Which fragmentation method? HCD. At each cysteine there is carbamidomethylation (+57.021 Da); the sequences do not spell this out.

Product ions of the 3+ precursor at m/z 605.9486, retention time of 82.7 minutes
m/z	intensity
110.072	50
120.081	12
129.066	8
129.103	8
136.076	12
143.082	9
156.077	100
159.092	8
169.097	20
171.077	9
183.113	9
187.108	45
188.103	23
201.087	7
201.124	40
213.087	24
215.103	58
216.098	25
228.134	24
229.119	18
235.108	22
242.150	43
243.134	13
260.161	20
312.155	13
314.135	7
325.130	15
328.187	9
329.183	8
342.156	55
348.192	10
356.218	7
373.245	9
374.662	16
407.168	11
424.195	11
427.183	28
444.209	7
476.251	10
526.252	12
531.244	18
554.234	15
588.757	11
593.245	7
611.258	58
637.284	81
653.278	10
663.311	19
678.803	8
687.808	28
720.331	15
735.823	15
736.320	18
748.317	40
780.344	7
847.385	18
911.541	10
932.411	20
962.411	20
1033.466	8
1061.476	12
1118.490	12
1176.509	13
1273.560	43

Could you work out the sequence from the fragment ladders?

The 3+ precursor ion, m/z 605.9486, has neutral mass 1814.824 Da.

y series, C-terminal residue first, counted from water plus a proton (19.018):
y1 156.077: +137.059 = H
y2 342.156: +186.079 = W
y4 554.234: +212.078 = perhaps D + P (order unknown)
y5 611.258: +57.024 = G
y6 748.317: +137.059 = H
y7 847.385: +99.068 = V
y8 962.411: +115.026 = D
y9 1061.476: +99.065 = V
y10 1176.509: +115.033 = D
y11 1273.560: +97.051 = P
Mass difference, last y ion to MH+: 542.27 = a gap, left open

b ladder (N-terminus first), start = proton (1.007):
b2 215.103: +214.096 = perhaps D + V (order unknown)
b3 328.187: +113.084 = L/I

Joining the ladders at b 328.187 and y 1273.560: 215.09 = perhaps N + T, or Q + S (order unknown)

Partial sequence: <gap 214.096>L<gap 215.09>PDVDVHG<gap 212.078>WH. Read L as L or I.

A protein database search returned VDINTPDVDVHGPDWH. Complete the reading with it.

214.096: VD, 214.095 by calculation
215.09: NT, 215.091 by calculation
212.078: PD, 212.080 by calculation
Its calculated mass is 1814.822 Da, and the precursor gives 1814.824.

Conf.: 99%
Assigned peaks: y1+ +H (156.077); y2+ +W (342.156); y4+ +PD (554.234); y5+ +G (611.258); y6+ +H (748.317); y6++ (374.662); y7+ +V (847.385); y7++ (424.195); y8+ +D (962.411); y9+ +V (1061.476); y9++ (531.244); y10+ +D (1176.509); y10++ (588.757); y11+ +P (1273.560); y11++ (637.284); y12++ +T (687.808); b2+ +VD (215.103); b3+ +I (328.187); y5-H2O+ (593.245); y12-H2O++ (678.803); y13-H2O++ (735.823); y13-NH3++ (736.320); b5-NH3+ (526.252); a2+ (187.108); internal NT-CO (188.103); internal DI-CO (201.124); internal PD (213.087); internal NT (216.098); internal IN (228.134); internal DI (229.119); internal PDV (312.155); internal TPD (314.135); internal INT (329.183); internal HGPD (407.168); internal PDVD (427.183); internal DINT (444.209); internal PDVDVH (663.311); imm. H (110.072); imm. W (159.092)